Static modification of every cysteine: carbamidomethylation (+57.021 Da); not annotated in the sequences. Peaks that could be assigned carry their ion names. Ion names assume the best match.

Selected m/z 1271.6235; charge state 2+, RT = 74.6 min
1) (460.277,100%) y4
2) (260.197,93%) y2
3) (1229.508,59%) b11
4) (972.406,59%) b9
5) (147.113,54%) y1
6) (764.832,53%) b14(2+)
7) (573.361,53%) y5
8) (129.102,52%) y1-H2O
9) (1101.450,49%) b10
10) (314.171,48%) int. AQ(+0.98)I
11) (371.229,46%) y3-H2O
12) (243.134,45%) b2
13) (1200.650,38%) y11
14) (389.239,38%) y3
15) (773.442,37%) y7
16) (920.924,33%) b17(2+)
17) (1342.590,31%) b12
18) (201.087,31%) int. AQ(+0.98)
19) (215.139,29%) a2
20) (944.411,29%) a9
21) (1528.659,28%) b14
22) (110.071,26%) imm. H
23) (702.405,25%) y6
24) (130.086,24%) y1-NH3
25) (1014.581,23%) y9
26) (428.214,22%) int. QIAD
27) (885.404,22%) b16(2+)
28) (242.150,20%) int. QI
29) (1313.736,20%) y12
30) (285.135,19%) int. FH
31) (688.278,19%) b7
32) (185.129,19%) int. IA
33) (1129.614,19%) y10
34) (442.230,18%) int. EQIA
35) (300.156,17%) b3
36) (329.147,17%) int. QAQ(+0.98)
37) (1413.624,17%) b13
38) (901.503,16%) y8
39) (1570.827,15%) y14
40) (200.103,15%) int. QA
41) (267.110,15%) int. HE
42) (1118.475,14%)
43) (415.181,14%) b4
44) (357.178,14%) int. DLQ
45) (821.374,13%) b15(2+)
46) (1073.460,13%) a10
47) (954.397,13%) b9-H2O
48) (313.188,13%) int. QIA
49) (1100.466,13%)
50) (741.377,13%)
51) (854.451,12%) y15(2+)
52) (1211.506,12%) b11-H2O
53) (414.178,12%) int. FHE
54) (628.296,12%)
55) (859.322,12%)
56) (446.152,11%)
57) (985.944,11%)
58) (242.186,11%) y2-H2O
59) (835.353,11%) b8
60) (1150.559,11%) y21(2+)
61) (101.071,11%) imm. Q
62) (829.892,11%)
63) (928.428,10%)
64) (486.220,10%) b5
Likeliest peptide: LEGDASDFHEQIADLQAQ(+0.98)IAELK
Confidence in the match: 99%
Mods: deamidation on Q18
Elemental formula: C110H172N28O41
Explained intensity: 94%
Bond coverage: 20 of 22
Protein match: Myosin-11 (MYH11, P35749)
Organism: Homo sapiens

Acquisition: Biological source: Homo sapiens. Sample details: clinical group: histologically normal; time: adult; material: esophagus; extract: basic reversed-phase peptide fractionation; method: basic reversed-phase fractionation, LTQ Orbitrap Velos; fraction: 05. Proteins were proteolysed with trypsin. Method used for fragmentation: HCD.